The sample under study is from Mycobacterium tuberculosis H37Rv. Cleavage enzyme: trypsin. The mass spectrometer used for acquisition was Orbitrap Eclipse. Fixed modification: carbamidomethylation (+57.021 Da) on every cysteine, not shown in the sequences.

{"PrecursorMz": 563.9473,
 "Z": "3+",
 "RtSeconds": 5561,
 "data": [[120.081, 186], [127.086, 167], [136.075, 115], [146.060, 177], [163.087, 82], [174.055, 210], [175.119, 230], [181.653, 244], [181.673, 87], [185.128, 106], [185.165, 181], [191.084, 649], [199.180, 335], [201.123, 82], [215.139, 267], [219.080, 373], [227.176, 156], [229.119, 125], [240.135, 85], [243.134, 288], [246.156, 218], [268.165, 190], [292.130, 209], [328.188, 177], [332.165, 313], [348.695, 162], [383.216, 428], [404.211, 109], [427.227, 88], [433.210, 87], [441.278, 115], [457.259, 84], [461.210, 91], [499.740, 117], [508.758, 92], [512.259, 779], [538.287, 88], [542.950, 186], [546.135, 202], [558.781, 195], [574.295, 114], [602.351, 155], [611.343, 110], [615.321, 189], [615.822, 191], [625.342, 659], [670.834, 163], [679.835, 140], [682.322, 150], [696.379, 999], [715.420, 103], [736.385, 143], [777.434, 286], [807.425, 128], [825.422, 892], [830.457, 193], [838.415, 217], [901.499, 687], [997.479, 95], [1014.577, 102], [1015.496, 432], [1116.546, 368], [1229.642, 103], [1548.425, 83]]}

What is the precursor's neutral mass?
From (m/z − 1.00728) × 3 we get 1688.820 Da.

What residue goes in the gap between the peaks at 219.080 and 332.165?
Subtraction gives 113.085, which matches the residue mass of leucine or isoleucine (L/I) (113.084).

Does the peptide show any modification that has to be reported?
Yes (oxidation on M1 and oxidation to kynurenine on W7).

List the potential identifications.
1) M[+15.9949]ALELTW[+3.9949]EALEHAR: probable, 90%

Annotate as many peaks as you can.
175.119 y1, 185.128 int. AL, 191.084 a2, 215.139 int. LT, 219.080 b2, 243.134 int. LE, 246.156 y2, 268.165 b3-CH4SO, 292.130 int. TW[+3.9949], 332.165 b3, 348.695 y6^2, 383.216 y3, 404.211 y7-H2O^2, 433.210 a4, 461.210 b4, 499.740 y8-NH3^2, 512.259 y4, 558.781 y9^2, 574.295 b5, 611.343 b6-CH4SO, 615.321 y10^2, 615.822 y10^2+i, 625.342 y5, 670.834 y11-H2O^2, 679.835 y11^2, 696.379 y6, 736.385 y12^2, 807.425 y7-H2O, 825.422 y7, 997.479 y8-H2O, 1015.496 y8, 1116.546 y9, 1229.642 y10

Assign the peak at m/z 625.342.
At m/z 625.342: y5, corresponding to the last 5 residues (LEHAR), charge 1+.

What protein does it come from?
Polyketide synthase Pks13 (pks13, I6X8D2), residues 207 to 220.